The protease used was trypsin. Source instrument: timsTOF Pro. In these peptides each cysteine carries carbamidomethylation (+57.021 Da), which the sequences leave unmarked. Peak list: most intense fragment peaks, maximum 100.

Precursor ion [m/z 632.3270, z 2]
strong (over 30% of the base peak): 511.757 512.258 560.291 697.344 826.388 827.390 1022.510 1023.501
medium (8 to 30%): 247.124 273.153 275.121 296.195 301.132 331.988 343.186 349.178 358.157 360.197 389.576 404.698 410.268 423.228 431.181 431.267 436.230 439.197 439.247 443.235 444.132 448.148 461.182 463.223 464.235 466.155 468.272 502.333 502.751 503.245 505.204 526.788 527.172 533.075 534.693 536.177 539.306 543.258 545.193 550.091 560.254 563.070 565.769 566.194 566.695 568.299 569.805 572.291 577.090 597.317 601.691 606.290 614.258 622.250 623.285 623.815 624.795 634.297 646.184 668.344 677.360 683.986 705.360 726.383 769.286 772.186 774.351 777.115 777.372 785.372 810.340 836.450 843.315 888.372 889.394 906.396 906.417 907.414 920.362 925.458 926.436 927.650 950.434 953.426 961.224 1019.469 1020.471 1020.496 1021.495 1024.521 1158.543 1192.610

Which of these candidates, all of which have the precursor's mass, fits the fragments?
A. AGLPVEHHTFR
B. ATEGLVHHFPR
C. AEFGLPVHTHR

The answer is AGLPVEHHTFR, option A.

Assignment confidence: 0.99
Annotated peaks: 349.178 = y5^2, 404.698 = y6-18^2, 423.228 = y3, 463.223 = int. PVEH, 502.751 = y8-18^2, 503.245 = y8-17^2, 511.757 = y8^2, 512.258 = y8^2 iso1, 543.258 = y4-17, 560.291 = y4, 568.299 = y9^2, 623.815 = precursor-17^2, 697.344 = y5, 826.388 = y6, 925.458 = y7, 1022.510 = y8, 1192.610 = y10